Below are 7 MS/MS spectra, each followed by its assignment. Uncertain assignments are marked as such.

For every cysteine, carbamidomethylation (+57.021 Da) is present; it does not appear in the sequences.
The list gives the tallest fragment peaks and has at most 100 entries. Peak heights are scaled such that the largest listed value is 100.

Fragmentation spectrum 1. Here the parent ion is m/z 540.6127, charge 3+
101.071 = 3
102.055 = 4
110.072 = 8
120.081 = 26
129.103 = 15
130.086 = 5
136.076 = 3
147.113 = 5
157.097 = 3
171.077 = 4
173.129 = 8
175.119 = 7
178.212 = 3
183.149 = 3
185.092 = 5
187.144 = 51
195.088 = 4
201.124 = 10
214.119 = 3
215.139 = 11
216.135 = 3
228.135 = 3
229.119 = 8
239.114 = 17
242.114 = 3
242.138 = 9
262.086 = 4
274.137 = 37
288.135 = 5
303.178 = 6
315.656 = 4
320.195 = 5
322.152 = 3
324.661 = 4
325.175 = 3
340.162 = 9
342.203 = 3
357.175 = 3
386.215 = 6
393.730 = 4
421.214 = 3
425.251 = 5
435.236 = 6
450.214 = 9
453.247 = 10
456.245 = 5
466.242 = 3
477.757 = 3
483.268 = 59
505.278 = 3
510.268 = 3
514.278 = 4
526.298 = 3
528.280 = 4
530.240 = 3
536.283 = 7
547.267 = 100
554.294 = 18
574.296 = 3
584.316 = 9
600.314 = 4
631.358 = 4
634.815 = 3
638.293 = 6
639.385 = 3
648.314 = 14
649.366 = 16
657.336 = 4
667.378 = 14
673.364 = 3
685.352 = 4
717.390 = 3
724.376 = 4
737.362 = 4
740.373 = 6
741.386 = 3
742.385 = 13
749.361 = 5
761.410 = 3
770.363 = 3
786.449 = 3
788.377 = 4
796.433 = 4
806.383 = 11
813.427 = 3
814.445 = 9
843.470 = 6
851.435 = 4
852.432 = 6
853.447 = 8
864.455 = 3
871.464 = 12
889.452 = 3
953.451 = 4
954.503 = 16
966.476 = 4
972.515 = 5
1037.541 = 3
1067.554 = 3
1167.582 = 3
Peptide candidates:
1. TITHTLFGTTPM[Oxidation]QR (99%)
Modifications: oxidation on M12; Order taken from the database: T1-I2, T3-H4
Fragment annotation: y4 547.27, y4-CH4SO 483.27, a2 187.14, y4²⁺ 274.14, imm. F 120.08, b5 554.29, int TH 239.11, b6-H2O 649.37, b9-H2O 954.50, b6 667.38, y5 648.31, y7-CH4SO 742.39, b8 871.46, b2 215.14, y7 806.38, b4 453.25, b7 814.45, y5-CH4SO 584.32, y3 450.21, y4-CH4SO²⁺ 242.14, int THT 340.16, imm. H 110.07, b5-H2O 536.28, y1 175.12, b4-H2O 435.24, y2 303.18, a8 843.47, y3-CH4SO 386.22, y6 749.36, b9 972.52, a4 425.25, b10-H2O²⁺ 528.28, b7-H2O 796.43, y7-H2O 788.38, y8 953.45, y5²⁺ 324.66, y5-H2O²⁺ 315.66, y4-NH3 530.24, int GTTP 357.18, imm. Q 101.07, y10 1167.58, a7 786.45, a6 639.39, y8-CH4SO 889.45, a5 526.30, b9-H2O²⁺ 477.76, int THT-H2O 322.15

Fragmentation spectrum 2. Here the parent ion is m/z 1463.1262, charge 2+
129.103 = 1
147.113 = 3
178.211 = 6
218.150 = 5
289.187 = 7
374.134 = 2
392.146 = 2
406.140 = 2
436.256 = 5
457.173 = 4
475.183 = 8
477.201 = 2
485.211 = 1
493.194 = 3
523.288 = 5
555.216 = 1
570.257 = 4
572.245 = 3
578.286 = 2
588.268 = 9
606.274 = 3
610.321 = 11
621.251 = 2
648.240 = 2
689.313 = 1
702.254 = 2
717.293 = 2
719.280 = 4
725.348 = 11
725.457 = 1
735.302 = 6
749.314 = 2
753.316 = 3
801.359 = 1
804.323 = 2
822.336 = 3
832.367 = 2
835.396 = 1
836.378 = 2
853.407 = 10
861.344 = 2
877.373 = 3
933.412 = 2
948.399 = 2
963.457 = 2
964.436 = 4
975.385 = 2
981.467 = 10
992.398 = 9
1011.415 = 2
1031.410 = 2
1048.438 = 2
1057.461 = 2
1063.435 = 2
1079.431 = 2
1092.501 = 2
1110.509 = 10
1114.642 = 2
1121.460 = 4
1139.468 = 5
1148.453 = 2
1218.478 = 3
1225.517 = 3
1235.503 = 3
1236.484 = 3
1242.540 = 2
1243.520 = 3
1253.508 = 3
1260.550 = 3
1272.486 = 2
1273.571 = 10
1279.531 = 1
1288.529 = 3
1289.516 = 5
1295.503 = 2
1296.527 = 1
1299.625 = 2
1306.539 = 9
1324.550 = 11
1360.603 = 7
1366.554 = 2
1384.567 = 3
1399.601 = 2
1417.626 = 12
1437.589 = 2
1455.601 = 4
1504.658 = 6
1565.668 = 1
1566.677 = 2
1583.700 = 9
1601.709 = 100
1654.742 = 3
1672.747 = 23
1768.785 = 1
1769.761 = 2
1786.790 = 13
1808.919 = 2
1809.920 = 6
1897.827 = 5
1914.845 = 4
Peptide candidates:
1. EFDTLM[Oxidation]SGNQNAPSGSYEQQDSSFAAK (99%)
Modifications: oxidation on M6; Order taken from the database: E1-D3, S7-N9
Fragment annotation: y15 1601.71, y16 1672.75, y17 1786.79, y13 1417.63, y6 610.32, y7 725.35, b12 1324.55, y8 853.41, y9 981.47, y10 1110.51, y11 1273.57, y15-H2O 1583.70, b12-H2O 1306.54, b5-H2O 588.27, b4-H2O 475.18, y3 289.19, y12 1360.60, y14 1504.66, b6-H2O 735.30, y5 523.29, y2 218.15, y18-NH3 1897.83, y4 436.26, b10 1139.47, y9-NH3 964.44, b10-H2O 1121.46, y18 1914.85, b5 606.27, b6 753.32, b11 1253.51, a11 1225.52, b4 493.19, b7-H2O 822.34, b12-CH4SO 1260.55, y16-H2O 1654.74, b11-NH3 1236.48, y1 147.11, b11-H2O 1235.50, int PSGSYE 621.25, b9 1011.42, int M[Oxidation]SGN 406.14, y17-NH3 1769.76, y8-NH3 836.38, int DTLM[Oxidation] 477.20, b15 isotope 1566.68, y9-H2O 963.46, b3-H2O 374.13, y10-H2O 1092.50, b3 392.15, a5 578.29, y1-H2O 129.10, b6-CH4SO 689.31, b15 1565.67, y15²⁺ 801.36, y17-H2O 1768.79, y8-H2O 835.40

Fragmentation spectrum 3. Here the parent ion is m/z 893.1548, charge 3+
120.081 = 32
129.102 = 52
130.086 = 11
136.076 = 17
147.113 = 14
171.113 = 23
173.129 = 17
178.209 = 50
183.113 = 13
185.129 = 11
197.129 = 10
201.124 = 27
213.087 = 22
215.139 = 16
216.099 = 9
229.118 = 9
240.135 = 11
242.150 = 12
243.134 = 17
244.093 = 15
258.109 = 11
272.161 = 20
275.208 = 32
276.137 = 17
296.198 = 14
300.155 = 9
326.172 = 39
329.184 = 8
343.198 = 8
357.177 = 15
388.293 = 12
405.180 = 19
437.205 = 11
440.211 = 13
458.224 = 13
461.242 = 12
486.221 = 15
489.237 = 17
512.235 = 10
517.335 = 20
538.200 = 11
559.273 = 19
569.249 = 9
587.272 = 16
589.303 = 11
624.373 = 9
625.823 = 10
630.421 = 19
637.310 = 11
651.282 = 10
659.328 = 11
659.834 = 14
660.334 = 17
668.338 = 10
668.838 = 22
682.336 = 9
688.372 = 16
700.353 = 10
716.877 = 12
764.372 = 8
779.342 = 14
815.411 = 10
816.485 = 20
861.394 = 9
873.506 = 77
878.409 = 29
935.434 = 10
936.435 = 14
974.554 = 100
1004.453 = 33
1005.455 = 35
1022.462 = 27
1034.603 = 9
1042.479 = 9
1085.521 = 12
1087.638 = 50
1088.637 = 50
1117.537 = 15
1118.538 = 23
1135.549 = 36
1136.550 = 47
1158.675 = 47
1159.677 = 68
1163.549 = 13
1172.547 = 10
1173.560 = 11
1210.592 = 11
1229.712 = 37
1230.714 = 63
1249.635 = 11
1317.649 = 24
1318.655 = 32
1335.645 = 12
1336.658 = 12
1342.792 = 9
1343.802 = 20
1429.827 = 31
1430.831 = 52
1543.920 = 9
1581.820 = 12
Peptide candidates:
1. IGADFM[Oxidation]QVGSLISLAALTGGELEIKK (99%)
Modifications: oxidation on M6; Order taken from the database: I1-G2, F5-M6, G20-E21
Fragment annotation: y9 974.55, y8 873.51, y1-H2O 129.10, y14 isotope 1430.83, y10 isotope 1088.64, y10 1087.64, y11 1158.68, b11 isotope 1136.55, y12 1229.71, b11 1135.55, b10-H2O isotope 1005.46, b10-H2O 1004.45, imm. F 120.08, b13-H2O isotope 1318.66, y2 275.21, y14 1429.83, b8 878.41, int SL 201.12, b10 1022.46, b13-H2O 1317.65, b2 171.11, int SLA 272.16, y4 517.34, y7 816.49, y5 630.42, int EL 243.13, int SL-CO 173.13, int LT 215.14, b4 357.18, b11-H2O 1117.54, int GAD 244.09, b7 779.34, y1 147.11, int SL-H2O 183.11, b3 242.15, y3 388.29, int LA 185.13, int DFM[Oxidation]Q 538.20, y1-NH3 130.09, b6 651.28, int LT-H2O 197.13, b9 935.43, int GEL 300.16, y13 1342.79, int TGG 216.10, int SLAA 343.20, a4 329.18

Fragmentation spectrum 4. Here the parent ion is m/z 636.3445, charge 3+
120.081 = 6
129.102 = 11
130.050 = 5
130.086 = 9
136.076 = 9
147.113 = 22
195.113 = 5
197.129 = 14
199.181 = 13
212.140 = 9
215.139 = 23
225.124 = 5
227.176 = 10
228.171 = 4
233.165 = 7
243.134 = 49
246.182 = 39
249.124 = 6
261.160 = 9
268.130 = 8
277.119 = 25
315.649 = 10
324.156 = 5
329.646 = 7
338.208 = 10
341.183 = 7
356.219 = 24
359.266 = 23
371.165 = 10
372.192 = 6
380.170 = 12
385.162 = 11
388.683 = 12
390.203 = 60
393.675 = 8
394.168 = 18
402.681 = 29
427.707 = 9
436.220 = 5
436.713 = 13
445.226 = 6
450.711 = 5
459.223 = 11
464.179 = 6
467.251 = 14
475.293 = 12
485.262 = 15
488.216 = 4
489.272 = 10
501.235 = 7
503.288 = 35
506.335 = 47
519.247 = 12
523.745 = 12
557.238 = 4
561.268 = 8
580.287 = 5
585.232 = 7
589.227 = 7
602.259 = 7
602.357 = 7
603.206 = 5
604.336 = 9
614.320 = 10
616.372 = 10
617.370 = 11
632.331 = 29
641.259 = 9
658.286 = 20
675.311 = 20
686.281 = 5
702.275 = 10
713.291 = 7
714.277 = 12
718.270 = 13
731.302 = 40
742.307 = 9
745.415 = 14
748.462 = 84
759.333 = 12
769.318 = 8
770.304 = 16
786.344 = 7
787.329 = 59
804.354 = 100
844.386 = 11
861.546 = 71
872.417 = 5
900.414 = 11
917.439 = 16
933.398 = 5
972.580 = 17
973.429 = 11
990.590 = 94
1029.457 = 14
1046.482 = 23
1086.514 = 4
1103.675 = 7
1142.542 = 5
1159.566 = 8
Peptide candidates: no reliable match

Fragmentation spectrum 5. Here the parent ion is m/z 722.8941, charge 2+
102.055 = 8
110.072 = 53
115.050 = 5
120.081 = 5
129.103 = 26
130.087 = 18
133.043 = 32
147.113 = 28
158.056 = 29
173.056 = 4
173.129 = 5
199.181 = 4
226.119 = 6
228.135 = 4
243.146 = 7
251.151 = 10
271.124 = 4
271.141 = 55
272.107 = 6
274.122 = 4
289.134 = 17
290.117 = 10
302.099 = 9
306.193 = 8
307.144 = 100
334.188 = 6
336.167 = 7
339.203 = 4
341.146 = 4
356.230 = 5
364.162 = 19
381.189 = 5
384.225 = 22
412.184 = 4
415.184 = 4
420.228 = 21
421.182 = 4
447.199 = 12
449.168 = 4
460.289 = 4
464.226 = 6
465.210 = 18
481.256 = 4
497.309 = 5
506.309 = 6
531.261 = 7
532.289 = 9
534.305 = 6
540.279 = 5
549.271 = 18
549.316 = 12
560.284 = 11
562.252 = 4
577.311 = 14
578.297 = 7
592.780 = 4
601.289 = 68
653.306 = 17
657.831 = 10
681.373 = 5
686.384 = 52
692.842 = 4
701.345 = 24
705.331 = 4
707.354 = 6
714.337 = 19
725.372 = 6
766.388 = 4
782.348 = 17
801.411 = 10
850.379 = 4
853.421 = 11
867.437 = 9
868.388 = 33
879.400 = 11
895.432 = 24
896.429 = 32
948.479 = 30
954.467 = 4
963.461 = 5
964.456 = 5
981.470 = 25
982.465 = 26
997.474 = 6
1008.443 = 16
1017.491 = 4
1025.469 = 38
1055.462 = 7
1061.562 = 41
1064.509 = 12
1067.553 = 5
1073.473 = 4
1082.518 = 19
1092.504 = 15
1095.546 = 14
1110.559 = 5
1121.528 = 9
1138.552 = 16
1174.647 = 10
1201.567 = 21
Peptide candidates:
1. [Acetyl]-N[Deamidated]LILFDPENAKK (80%)
2. [Acetyl]-NLILFDPENAKK isolated at M+1 (10%)
Deamidation and a 13C precursor both add about 1 Da.
Fragment annotation (first sequence): y6 686.38, y9 1061.56, y8 948.48, y1 147.11, y1-H2O 129.10, y1-NH3 130.09, y7 801.41, y10 1174.65, imm. E 102.06, imm. F 120.08, y4 460.29

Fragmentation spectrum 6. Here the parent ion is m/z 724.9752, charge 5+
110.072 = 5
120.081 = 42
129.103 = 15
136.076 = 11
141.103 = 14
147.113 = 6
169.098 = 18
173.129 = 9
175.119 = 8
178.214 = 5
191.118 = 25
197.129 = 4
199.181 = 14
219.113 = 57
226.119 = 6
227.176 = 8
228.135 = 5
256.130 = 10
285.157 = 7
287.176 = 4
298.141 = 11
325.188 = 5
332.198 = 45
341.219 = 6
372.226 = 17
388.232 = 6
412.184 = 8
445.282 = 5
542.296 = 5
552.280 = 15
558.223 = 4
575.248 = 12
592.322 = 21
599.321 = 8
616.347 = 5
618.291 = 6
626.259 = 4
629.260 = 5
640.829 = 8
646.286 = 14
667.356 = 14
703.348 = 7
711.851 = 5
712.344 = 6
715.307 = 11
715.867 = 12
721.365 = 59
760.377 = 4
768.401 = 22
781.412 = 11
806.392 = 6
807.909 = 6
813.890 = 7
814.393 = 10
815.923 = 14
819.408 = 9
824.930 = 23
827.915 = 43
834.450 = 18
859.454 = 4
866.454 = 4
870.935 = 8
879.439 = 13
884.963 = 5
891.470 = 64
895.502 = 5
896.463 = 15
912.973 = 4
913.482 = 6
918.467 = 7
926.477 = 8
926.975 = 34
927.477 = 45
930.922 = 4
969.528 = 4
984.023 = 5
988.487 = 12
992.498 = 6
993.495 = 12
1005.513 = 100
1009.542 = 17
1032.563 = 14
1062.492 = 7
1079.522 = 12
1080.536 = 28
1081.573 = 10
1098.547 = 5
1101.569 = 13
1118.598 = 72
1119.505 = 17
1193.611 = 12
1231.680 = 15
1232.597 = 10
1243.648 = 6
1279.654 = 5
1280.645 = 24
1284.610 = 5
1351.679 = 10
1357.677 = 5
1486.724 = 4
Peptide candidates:
1. LLN[Deamidated]GFHVLHPIGFDSFGLPAENYAIQTGTHPQK isolated at M+1 (99%)
Modifications: deamidation on N3; Order taken from the database: N3-L8, P10-D14, P19-A20, Y23-A24, G28-H30, P31-Q32
Fragment annotation: p-NH3⁵⁺ 721.37, b17²⁺ isotope 927.48, y15²⁺ 827.92, imm. F 120.08, b17²⁺ 926.98, b15²⁺ 824.93, y7 768.40, y5-H2O 592.32, y9 1009.54, y3 372.23, y1-H2O 129.10, y8 896.46, y15³⁺ 552.28, int PAENYA 646.29, b15-H2O²⁺ 815.92, b9 1032.56, a2 199.18, y6 667.36, y8-NH3 879.44, int PAENY 575.25, int PAE 298.14, b14²⁺ 781.41, imm. Y 136.08, y15-NH3²⁺ 819.41, b2 227.18, int PAEN 412.18, b17-NH3²⁺ 918.47, y1 147.11, y17²⁺ isotope 913.48, y11 1243.65, b8 895.50, imm. H 110.07, y12 1357.68, y17²⁺ 912.97, y13 1486.72

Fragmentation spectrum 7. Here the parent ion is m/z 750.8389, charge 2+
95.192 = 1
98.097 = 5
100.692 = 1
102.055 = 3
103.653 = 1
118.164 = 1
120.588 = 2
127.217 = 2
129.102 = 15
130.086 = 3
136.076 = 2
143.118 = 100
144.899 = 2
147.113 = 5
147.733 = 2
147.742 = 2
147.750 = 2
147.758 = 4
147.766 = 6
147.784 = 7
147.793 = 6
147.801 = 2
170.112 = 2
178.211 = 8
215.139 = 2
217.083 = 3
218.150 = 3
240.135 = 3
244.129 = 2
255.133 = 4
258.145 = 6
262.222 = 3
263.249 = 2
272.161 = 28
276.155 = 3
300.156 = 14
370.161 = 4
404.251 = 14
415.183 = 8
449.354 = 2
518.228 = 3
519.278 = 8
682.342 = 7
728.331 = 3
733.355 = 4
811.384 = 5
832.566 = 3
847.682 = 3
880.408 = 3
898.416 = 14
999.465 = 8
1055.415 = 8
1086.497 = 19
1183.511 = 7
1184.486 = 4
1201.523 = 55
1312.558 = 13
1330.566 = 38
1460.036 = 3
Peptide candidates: unknown

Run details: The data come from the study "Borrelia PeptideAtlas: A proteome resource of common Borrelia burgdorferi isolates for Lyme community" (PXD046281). Organism(s): Borreliella burgdorferi. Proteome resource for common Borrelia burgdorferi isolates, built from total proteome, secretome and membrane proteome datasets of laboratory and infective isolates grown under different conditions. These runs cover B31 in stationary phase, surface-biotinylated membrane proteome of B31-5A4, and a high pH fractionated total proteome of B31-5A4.